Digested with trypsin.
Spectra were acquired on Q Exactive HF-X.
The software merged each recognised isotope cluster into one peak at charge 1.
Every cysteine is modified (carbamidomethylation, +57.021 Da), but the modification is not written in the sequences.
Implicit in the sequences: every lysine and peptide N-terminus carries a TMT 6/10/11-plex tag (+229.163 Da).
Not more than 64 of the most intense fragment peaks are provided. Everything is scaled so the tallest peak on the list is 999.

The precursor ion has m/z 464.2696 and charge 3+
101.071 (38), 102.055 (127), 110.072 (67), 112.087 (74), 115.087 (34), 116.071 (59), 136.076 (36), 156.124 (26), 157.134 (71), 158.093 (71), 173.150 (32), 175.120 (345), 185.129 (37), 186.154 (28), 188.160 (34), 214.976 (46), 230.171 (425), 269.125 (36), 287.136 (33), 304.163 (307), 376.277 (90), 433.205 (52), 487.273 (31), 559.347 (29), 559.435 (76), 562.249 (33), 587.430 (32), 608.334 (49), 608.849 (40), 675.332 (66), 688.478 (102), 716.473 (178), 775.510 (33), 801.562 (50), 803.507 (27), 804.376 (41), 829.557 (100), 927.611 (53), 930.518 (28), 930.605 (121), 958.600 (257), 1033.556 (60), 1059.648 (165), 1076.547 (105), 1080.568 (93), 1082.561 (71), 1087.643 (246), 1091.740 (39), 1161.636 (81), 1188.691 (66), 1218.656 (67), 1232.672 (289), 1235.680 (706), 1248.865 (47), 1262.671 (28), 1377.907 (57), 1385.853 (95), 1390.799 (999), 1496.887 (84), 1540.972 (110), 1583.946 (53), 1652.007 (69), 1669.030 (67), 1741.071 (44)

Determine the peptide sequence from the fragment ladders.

Precursor: m/z 464.2696; charge: 3+; neutral mass: 1389.787 Da.

Series: y; read from: C-terminus; start: water plus a proton (19.018):
y1 175.120: +156.102 = R
y2 304.163: +129.043 = E
y3 433.205: +129.042 = E
y4 562.249: +129.044 = E
y5 675.332: +113.083 = L/I
y6 804.376: +129.044 = E
Gap between the last y ion and the whole peptide (MH+): 586.42 = K(+229.16) with the terminal +229.16

b-ion ladder, read starting at the N-terminus, from a single proton (1.007):
b1 587.430: +586.423 = K(+229.16) with the terminal +229.16
b2 716.473: +129.043 = E
b3 829.557: +113.084 = L/I
b4 958.600: +129.043 = E
b5 1087.643: +129.043 = E
Difference between MH+ less water and the last b ion: 285.14 = a gap that could be E + R, or V + W

Peptide match KELEEER; calc. mass 1389.787 Da. These steps cannot tell L from I.

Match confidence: 99%
Peaks accounted for:
| m/z | ion |
|---|---|
| 1390.799 | prec |
| 230.171 | tag ion |
| 175.120 | y1 |
| 304.163 | y2 |
| 958.600 | b4 |
| 1087.643 | b5 |
| 716.473 | b2 |
| 1059.648 | a5 |
| 102.055 | Imm-E |
| 930.605 | a4 |
| 688.478 | a2 |
| 829.557 | b3 |
| 559.435 | a1 |
| 112.087 | Imm-R-NH3 |
| 158.093 | y1-NH3 |
| 675.332 | y5 |
| 433.205 | y3 |
| 801.562 | a3 |
| 804.376 | y6 |
| 608.849 | b6²⁺ |
| 562.249 | y4 |
| 287.136 | y2-NH3 |
| 587.430 | b1 |